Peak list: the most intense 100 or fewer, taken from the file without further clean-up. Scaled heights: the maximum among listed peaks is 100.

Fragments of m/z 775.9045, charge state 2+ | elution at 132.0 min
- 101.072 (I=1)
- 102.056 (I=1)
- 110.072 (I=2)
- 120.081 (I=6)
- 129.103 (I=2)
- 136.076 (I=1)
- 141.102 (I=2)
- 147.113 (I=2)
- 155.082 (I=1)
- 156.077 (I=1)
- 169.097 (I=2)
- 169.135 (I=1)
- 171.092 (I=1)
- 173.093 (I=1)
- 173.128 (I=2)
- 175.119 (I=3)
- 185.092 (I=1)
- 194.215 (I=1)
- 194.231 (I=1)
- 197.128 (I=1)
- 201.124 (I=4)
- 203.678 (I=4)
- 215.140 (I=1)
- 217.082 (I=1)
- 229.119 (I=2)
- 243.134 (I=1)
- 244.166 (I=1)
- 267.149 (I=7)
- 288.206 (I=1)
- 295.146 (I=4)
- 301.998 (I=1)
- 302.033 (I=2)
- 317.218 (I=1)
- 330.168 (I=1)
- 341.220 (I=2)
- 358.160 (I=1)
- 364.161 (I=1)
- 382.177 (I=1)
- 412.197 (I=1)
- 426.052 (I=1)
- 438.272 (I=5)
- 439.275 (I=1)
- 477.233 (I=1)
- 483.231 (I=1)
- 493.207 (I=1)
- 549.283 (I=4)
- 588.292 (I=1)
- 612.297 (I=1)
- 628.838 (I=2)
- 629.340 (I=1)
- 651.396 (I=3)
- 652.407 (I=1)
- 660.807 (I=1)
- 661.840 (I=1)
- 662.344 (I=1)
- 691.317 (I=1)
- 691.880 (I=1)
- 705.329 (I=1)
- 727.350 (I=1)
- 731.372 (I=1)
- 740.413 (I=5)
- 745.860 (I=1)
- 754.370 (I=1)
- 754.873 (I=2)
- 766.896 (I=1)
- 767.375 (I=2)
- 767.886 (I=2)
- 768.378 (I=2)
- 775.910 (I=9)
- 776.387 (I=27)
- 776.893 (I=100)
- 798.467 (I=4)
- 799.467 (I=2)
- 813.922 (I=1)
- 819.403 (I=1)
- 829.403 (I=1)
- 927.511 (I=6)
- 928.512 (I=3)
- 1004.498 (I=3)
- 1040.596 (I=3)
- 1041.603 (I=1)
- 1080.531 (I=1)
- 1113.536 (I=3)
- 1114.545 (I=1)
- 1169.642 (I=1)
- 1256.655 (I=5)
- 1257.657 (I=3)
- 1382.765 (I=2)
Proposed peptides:
* FFSELEFGRPPPK - very high
Mods: none; Theoretical neutral mass: 1549.7929 Da; Precursor mass error: +1.0 ppm; Cleavages seen: 10 of 12; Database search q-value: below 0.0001; Precursor neutral mass: 1549.794 Da
Fragment assignments: 775.910 [precursor(2+)], 267.149 [a2], 927.511 [y8], 120.081 [F immonium], 438.272 [y4], 1256.655 [y11], 798.467 [y7], 295.146 [b2], 1113.536 [b9], 1257.657 [y11 M+1], 1040.596 [y9], 928.512 [y8 M+1], 651.396 [y6], 129.103 [y1-H2O], 799.467 [y7 M+1], 147.113 [y1], 341.220 [y3], 628.838 [y11(2+)], 493.207 [b4-H2O], 1114.545 [b9 M+1], 1169.642 [y10], 629.340 [y11(2+) M+1], 439.275 [y4 M+1], 1041.603 [y9 M+1], 244.166 [y2], 477.233 [int. FSEL], 382.177 [b3], 766.896 [precursor-H2O(2+)], 102.056 [E immonium], 330.168 [int. SEL]

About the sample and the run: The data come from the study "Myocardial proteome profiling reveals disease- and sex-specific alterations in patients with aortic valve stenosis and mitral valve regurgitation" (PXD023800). Taxonomy: Homo sapiens. Recorded for this sample: run type: pooled QC; method: Q Exactive HF-X, label-free data-dependent acquisition, unfractionated. The peptides result from digestion with trypsin. MS2 fragmentation method: HCD.